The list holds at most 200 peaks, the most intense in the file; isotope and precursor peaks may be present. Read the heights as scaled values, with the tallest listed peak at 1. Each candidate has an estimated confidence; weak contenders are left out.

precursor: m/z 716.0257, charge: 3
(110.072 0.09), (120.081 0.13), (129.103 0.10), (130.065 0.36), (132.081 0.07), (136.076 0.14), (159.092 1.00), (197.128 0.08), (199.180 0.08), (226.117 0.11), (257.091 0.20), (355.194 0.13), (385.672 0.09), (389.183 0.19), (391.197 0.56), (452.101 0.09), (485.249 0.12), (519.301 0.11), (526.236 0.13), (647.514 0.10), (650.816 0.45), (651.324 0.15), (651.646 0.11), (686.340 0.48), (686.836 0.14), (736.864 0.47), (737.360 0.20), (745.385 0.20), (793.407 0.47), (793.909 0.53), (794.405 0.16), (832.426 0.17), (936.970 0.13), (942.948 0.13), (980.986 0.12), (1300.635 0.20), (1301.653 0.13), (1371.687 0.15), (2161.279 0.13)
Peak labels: imm(H) = 110.072; imm(F) = 120.081; imm(W) = 159.092; PGA internal = 226.117; y(4)+ = 391.197; y(9)++ = 485.249; y(5)+ = 519.301; y(12)++ = 650.816; y(13)++ = 686.340; y(13)++ iso1 = 686.836; y(14)++ = 736.864; y(14)++ iso1 = 737.360; y(7)+ = 745.385; y(15)++ = 793.407; y(15)++ iso1 = 793.909; y(15)++ iso2 = 794.405; y(8)+ = 832.426; y(18)++ = 936.970; y(12)+ = 1300.635; y(13)+ = 1371.687
Hits:
1. WSSSLLTAPSFHSPEKPGAF [almost certain]
Mods: none | Calculated mass: 2145.0531 Da | Share of listed intensity explained: 70% | Backbone bonds with an ion: 10 of 19 | Protein: Protein FAM90A1 (FAM90A1, Q86YD7) | Taxon: Homo sapiens | Precursor neutral mass: 2145.055 Da

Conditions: Biological source: Homo sapiens. Fragmentation mode: HCD.